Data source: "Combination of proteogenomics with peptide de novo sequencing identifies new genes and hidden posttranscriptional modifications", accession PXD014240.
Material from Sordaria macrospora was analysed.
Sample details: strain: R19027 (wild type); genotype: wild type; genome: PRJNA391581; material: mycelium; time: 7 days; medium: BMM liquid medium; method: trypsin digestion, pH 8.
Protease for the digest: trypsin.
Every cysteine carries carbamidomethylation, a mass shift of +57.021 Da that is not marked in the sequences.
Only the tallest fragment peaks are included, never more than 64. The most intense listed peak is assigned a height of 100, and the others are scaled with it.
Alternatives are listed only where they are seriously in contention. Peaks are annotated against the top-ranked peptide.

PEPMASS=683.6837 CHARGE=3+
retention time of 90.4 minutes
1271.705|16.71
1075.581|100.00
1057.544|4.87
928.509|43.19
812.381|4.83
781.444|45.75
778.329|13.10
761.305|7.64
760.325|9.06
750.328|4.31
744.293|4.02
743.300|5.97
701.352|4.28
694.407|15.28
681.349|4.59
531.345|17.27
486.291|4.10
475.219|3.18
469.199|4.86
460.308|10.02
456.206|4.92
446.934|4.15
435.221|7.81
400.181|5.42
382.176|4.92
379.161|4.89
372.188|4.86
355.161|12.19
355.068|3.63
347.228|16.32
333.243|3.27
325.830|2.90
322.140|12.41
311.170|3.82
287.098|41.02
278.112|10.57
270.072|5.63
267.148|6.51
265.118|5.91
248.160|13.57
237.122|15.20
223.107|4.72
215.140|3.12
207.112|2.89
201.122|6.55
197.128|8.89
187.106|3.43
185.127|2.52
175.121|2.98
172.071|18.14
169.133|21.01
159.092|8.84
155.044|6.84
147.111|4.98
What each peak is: y9 at 1075.581, y7 at 781.444, y8 at 928.509, b3 at 287.098, int. PV-CO at 169.133, b2 at 172.071, y5 at 531.345, y11 at 1271.705, y3 at 347.228, y6 at 694.407, int. TY-CO at 237.122, y2 at 248.160, b7 at 778.329, int. SYA at 322.140, int. YN at 278.112, y4 at 460.308, b7-H2O at 760.325, int. PV at 197.128, int. SYAI at 435.221, b7-NH3 at 761.305, b2-NH3 at 155.044, int. VT at 201.122, int. TY at 265.118, b3-NH3 at 270.072, b4 at 400.181, y1 at 147.111, b4-H2O at 382.176, int. TYN at 379.161, a4 at 372.188, int. NPV at 311.170, int. IT at 215.140, int. AI at 185.127
Suggested sequence: GNDITYNPVFFSYAIVTK (very high)
PTMs: none
Calculated monoisotopic mass: 2048.0255 Da
Error: +1.8 ppm
Matched intensity: 83%
Cleavages seen: 13 of 17
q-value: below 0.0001
Source protein: Probable Xaa-Pro aminopeptidase P (SMACR_08089, A0A8S8ZKU6)
Protein positions: 280-297
Precursor neutral mass: 2048.029 Da